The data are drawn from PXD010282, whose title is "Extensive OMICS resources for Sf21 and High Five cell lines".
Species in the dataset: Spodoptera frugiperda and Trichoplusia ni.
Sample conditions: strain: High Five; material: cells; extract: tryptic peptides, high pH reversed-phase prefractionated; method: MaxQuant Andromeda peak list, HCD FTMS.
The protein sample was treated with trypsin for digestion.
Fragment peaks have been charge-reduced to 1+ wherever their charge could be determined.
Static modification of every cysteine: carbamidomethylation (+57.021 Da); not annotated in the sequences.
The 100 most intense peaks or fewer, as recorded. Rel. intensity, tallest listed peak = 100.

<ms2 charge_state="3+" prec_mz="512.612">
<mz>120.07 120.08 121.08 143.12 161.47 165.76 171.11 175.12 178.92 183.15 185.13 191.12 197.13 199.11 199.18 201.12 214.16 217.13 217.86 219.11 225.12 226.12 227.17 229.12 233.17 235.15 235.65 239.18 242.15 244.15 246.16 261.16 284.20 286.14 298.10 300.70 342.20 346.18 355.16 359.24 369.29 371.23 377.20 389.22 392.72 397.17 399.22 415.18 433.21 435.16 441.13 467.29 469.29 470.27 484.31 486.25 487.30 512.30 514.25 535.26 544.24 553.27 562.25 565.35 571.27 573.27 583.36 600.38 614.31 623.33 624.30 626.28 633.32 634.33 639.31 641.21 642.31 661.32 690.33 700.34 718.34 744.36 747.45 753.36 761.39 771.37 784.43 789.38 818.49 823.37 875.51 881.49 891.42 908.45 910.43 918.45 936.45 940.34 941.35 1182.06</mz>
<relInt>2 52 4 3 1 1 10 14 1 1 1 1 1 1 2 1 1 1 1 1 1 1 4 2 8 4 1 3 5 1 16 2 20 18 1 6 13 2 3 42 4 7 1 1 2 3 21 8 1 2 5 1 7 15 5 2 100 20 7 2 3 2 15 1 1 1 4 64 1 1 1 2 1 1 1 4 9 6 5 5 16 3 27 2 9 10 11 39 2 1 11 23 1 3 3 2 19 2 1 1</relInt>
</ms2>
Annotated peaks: 487.30 [y4], 600.38 [y5], 120.08 [immonium F], 359.24 [y3], 789.38 [b8], 747.45 [y6], 936.45 [b9], 286.14 [int. PTS], 718.34 [b7], 246.16 [y2], 470.27 [y4-17], 562.25 [b5], 175.12 [y1], 875.51 [y8], 171.11 [int. PT-28], 771.37 [b8-18], 761.39 [a8], 233.17 [int. FL-28], 415.18 [int. PTSE], 514.25 [int. PTSEV], 469.29 [y4-18], 300.70 [y5^2], 661.32 [b6], 242.15 [int. LQ], 700.34 [b7-18], 121.08 [immonium F M+1], 583.36 [y5-17], 544.24 [b5-18], 908.45 [a9], 818.49 [y7], 918.45 [b9-18], 346.18 [b3], 261.16 [int. FL], 229.12 [int. EV], 389.22 [int. FLQ], 201.12 [int. EV-28], 433.21 [b4], 217.13 [a2], 185.13 [int. LA], 244.15 [y4^2], 214.16 [int. LQ-28], 199.11 [int. PT]
Proposed peptide: FPTSEVGAFLQLAR [0.99]
Calculated mass: 1534.8144 Da
Observed mass: 1534.814 Da
Order not shown by the fragments: F1-T3